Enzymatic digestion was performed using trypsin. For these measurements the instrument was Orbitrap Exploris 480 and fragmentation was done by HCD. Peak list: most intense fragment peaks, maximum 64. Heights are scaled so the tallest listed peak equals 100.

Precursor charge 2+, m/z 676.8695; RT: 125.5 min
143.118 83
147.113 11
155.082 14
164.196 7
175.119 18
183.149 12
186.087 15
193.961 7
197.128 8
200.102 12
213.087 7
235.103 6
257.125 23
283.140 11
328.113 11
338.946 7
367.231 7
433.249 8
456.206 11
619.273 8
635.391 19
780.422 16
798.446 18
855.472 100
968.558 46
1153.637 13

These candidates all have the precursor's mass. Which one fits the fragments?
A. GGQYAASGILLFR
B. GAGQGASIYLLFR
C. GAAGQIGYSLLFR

Selected: C, GAAGQIGYSLLFR.

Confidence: 0.99
Fragment assignments: y7 at 855.472 | y8 at 968.558 | b4 at 257.125 | y5 at 635.391 | y1 at 175.119 | y6 at 798.446 | internal GQ at 186.087 | y10 at 1153.637 | b3 at 200.102